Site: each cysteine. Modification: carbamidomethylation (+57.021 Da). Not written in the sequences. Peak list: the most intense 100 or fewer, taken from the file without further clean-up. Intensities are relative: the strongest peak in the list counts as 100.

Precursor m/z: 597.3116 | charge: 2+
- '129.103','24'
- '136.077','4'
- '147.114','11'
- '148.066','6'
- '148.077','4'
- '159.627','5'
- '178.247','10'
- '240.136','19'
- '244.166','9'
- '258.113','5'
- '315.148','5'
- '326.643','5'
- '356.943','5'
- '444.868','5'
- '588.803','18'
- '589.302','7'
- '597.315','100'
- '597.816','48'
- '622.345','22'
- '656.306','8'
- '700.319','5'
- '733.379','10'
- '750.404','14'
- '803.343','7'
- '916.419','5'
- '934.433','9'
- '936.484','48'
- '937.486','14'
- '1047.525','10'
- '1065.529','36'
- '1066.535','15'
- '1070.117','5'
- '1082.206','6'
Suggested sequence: KEWQSSSTLK (almost certain, 99%)
Theoretical neutral mass: 1192.6088 Da; Precursor error: -0.1 ppm; Share of listed intensity explained: 82%; Bonds covered: 6 of 9; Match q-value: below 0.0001; From protein: Probable coatomer subunit delta (copd-1, Q09236); Protein positions: 341-350; Measured neutral mass: 1192.609 Da; Order not shown by the fragments: S5-T8
Annotation: 129.103 -> y1-18, 147.114 -> y1, 240.136 -> b2-18, 315.148 -> internal WQ, 588.803 -> precursor-17^2+, 589.302 -> precursor-17^2+ isotope, 597.315 -> precursor^2+, 597.816 -> precursor^2+ isotope, 622.345 -> y6, 733.379 -> y7-17, 750.404 -> y7, 916.419 -> b8-18, 934.433 -> b8, 936.484 -> y8, 937.486 -> y8 isotope, 1047.525 -> b9, 1065.529 -> y9, 1066.535 -> y9 isotope

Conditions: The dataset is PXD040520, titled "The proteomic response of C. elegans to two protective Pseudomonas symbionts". Source species: Caenorhabditis elegans. Sample details: material: whole body; genotype: wild type; treatment: Pseudomonas lurida MYb11; time: 12 h post L4 (young adult); medium: peptone-free medium plates. Protein digestion was performed with trypsin. Fragment spectra were generated by HCD and measured on Orbitrap Fusion Lumos.